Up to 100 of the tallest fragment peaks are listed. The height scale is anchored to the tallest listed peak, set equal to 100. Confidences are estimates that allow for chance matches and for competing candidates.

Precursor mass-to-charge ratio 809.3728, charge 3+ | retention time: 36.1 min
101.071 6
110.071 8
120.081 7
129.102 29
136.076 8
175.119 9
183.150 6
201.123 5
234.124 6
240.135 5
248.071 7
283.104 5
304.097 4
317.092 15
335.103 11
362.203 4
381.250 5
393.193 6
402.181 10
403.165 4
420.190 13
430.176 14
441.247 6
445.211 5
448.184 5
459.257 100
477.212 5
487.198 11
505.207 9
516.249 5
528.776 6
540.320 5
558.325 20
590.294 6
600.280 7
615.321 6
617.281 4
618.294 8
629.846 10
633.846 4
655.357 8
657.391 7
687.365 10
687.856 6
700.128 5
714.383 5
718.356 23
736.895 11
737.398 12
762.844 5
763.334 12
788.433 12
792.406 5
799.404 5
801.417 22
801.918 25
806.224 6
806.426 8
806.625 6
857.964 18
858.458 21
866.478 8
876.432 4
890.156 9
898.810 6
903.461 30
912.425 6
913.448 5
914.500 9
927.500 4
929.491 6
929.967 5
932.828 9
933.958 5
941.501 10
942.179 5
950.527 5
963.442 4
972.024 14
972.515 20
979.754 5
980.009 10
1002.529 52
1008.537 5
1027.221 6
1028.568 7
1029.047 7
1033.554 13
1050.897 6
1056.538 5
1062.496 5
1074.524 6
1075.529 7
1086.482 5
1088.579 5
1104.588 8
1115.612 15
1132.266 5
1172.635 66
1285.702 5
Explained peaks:
- y6, 718.356
- y1, 175.119
- Imm-Y, 136.076
- Imm-H, 110.071
- Imm-F, 120.081
- y3, 393.193
- y8, 912.425
- y9, 1086.482
- y13++, 762.844
- y10++, 617.281
- b3, 304.097
Top hit: MGDEKDLLGAYFC[Propionamide]GHPLDSMR
Estimated confidence: 0.40

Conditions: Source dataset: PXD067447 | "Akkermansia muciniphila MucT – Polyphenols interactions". The biological material was derived from Akkermansia muciniphila ATCC BAA-835. Sample conditions: strain: MucT (ATCC BAA-835); material: cells; medium: basal medium; treatment: vehicle control; time: 12 h. The peptides come from proteins digested with trypsin. These are HCD spectra acquired on Orbitrap Exploris 480.